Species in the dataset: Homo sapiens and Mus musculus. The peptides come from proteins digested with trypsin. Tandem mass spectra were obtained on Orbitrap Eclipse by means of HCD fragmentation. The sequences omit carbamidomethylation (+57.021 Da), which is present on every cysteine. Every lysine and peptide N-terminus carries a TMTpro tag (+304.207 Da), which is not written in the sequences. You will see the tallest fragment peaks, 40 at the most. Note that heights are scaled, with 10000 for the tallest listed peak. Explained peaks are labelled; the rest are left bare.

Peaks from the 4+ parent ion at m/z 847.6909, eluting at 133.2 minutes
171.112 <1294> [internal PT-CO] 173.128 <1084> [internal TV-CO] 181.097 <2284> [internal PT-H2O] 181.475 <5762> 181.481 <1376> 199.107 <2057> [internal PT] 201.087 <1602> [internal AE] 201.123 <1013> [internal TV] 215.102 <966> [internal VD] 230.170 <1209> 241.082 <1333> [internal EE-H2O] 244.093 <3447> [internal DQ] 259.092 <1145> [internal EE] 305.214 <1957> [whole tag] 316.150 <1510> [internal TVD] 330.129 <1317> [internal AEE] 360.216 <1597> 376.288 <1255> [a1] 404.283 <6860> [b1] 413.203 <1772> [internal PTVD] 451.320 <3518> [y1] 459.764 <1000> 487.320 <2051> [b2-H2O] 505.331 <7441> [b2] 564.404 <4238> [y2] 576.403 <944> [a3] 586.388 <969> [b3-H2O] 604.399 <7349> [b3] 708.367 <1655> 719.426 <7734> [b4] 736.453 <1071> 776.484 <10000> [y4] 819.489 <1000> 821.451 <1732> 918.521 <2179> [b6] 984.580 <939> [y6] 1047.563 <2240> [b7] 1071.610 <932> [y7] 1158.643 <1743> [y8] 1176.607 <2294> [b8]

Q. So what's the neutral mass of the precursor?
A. 3386.734 Da, calculated as (m/z − 1.00728) × 4.

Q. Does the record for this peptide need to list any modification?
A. No, none to report.

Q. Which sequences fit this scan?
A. VTVDQAEEPTVDQAEEAISSHAPDLK, probability 0.99

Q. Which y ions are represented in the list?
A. y1, y2, y4, y6, y7 and y8.

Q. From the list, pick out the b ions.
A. b1, b2, b3, b4, b6, b7 and b8.

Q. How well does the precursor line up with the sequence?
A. Expected m/z 847.6907; deviation +0.2 ppm.